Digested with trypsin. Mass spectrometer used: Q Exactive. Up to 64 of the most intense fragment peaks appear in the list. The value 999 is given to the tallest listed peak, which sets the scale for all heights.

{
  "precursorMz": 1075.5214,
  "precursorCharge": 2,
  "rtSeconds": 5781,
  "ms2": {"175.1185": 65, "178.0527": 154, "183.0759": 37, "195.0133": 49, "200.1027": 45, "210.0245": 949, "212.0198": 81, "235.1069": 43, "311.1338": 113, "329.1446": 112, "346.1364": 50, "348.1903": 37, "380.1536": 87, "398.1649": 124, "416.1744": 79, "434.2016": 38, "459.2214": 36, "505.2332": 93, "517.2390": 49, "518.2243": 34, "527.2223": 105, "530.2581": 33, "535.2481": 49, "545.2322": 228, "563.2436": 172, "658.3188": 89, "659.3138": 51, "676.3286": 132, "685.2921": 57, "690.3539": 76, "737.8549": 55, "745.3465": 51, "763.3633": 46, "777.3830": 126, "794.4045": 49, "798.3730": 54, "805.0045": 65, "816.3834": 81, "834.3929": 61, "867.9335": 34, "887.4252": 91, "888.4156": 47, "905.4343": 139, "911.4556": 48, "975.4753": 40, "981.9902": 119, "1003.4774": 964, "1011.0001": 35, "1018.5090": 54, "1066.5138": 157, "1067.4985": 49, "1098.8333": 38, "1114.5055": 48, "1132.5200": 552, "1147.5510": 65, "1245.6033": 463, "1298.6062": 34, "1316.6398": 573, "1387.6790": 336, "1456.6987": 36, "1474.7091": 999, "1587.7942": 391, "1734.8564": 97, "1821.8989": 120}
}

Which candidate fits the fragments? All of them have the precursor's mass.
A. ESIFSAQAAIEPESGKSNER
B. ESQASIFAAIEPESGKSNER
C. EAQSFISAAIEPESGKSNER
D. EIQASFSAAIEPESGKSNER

C
Matches among the b and y ions: 15 for A, 18 for B, 28 for C and 18 for D.

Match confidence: near certain, 99%
Fragment annotation: 175.1185 [y1], 505.2332 [y4], 690.3539 [y6], 777.3830 [y7], 1003.4774 [y9], 1132.5200 [y10], 1245.6033 [y11], 1316.6398 [y12], 1387.6790 [y13], 1474.7091 [y14], 737.8549 [y14²⁺], 1587.7942 [y15], 794.4045 [y15²⁺], 1734.8564 [y16], 867.9335 [y16²⁺], 1821.8989 [y17], 911.4556 [y17²⁺], 975.4753 [y18²⁺], 1011.0001 [y19²⁺], 329.1446 [b3], 416.1744 [b4], 563.2436 [b5], 676.3286 [b6], 763.3633 [b7], 834.3929 [b8], 905.4343 [b9], 1018.5090 [b10], 1147.5510 [b11], 1114.5055 [y10-H2O], 1456.6987 [y14-H2O], 183.0759 [b2-H2O], 311.1338 [b3-H2O], 398.1649 [b4-H2O], 545.2322 [b5-H2O], 658.3188 [b6-H2O], 745.3465 [b7-H2O], 816.3834 [b8-H2O], 887.4252 [b9-H2O], 888.4156 [b9-NH3], 535.2481 [a5], 1066.5138 [p-H2O²⁺], 200.1027 [int AQ], 235.1069 [int SF], 348.1903 [int SFI], 434.2016 [int AQSF], 459.2214 [int KSNE]